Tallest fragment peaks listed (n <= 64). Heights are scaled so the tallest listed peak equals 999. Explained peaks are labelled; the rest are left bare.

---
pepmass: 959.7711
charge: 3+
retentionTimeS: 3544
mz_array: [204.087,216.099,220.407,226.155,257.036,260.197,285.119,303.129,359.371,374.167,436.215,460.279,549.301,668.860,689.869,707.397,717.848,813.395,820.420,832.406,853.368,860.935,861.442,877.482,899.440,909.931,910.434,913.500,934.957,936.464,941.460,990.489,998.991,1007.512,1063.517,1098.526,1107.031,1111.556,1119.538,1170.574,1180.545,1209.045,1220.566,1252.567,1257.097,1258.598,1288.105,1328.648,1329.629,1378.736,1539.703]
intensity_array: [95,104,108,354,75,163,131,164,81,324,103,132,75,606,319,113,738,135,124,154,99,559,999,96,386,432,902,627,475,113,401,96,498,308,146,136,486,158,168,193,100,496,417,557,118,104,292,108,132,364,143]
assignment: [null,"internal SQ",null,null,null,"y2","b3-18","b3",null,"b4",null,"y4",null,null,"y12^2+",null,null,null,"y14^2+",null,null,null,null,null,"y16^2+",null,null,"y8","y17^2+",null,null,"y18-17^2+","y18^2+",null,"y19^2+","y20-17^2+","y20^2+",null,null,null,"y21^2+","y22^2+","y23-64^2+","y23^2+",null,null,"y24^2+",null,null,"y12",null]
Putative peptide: SSQASGM(ox)SEQASATC(cam)PPRDPEQVAELK (99%)
Modifications: oxidation on M7 and carbamidomethylation on C15 | Calculated monoisotopic mass: 2876.2917 Da | Mass error: -0.1 ppm | Share of listed intensity explained: 46% | Bond coverage: 14 of 26 | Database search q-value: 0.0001

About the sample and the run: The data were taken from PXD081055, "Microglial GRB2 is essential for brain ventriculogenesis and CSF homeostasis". Source species: Mus musculus. Experimental condition: material: whole brain; genotype: wild type (Grb2 fl/fl control). Digestion: trypsin. Recorded with HCD fragmentation (instrument: Q Exactive Plus).